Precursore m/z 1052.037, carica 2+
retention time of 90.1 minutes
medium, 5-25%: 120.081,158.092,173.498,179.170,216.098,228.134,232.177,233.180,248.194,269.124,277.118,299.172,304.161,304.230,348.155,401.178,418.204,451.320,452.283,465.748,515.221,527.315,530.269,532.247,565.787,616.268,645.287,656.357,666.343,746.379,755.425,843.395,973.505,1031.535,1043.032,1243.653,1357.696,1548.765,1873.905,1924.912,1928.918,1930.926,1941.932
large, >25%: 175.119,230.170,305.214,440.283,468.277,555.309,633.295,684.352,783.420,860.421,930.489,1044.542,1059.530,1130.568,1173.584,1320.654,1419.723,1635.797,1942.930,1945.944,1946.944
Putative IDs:
- [TMTpro]-YSEVFEAINITNNER 0.99
Mods: a TMTpro tag on the N-terminus; Monoisotopic mass: 2102.0605 Da; Share of listed intensity explained: 77%; Bond coverage: 14 of 14; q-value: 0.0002; Taxon: Rattus norvegicus; Precursor neutral mass: 2102.059 Da; Order not shown by the fragments: none
Marked peaks: 120.081 [imm F], 158.092 [y1-17], 175.119 [y1], 216.098 [internal-TN], 228.134 [internal-IN], 277.118 [internal-FE], 299.172 [internal-AIN], 304.161 [y2], 305.214 [cleaved tag], 348.155 [internal-FEA], 401.178 [y3-17], 418.204 [y3], 440.283 [a1], 468.277 [b1], 515.221 [y4-17], 527.315 [a2], 532.247 [y4], 555.309 [b2], 616.268 [y5-17], 633.295 [y5], 656.357 [a3], 666.343 [b3-18], 684.352 [b3], 746.379 [y6], 755.425 [a4], 783.420 [b4], 843.395 [y7-17], 860.421 [y7], 930.489 [b5], 973.505 [y8], 1031.535 [a6], 1043.032 [prec-18^2+], 1044.542 [y9], 1059.530 [b6], 1130.568 [b7], 1173.584 [y10], 1243.653 [b8], 1320.654 [y11], 1357.696 [b9], 1419.723 [y12], 1548.765 [y13], 1635.797 [y14]

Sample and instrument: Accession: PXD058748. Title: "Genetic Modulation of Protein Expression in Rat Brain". Sample: Rattus norvegicus. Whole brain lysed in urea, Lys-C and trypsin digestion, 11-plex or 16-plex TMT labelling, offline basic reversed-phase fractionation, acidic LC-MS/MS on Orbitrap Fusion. Conditions of this sample: material: whole brain. Enzyme: trypsin. Recorded with HCD fragmentation (instrument: Orbitrap Fusion).